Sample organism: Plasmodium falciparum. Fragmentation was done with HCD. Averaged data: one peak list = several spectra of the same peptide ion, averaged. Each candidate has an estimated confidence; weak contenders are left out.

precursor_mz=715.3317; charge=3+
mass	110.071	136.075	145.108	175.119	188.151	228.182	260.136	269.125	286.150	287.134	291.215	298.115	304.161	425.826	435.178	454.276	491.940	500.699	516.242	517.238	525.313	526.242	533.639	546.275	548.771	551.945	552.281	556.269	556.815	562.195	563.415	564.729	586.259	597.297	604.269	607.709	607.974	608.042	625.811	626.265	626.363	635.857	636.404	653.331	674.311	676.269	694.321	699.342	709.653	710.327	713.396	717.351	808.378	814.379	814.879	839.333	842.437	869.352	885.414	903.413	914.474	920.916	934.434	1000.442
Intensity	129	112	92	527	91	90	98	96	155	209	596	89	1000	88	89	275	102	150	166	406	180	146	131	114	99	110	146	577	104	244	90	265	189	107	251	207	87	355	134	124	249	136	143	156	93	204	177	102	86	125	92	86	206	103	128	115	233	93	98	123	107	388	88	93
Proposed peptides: {"(+144.10)-DQESISNDK(+144.10)YC(+57.02)PDER": "99%"}
Modified residues: an iTRAQ 4-plex tag on the N-terminus, an iTRAQ 4-plex tag on K9 and carbamidomethylation on C11
Molecular formula: C82[13C]6H138N24[15N]2O34S
Residues whose order the peaks leave open: Q2-E3, S6-D8, P12-D13
Peak assignments: {"immonium Y": 136.075, "tag ion": 145.108, "y1": 175.119, "b1": 260.136, "y2-H2O": 286.150, "y2-NH3": 287.134, "y2": 304.161, "y4": 516.242, "b3": 517.238, "y7++": 556.269, "b4-H2O": 586.259, "b4": 604.269, "b9++": 653.331, "y5": 676.269, "b5-H2O": 699.342, "p-NH3+++": 709.653, "b5": 717.351, "y12++": 814.379, "b11++": 814.879, "y6": 839.333, "b13++": 920.916}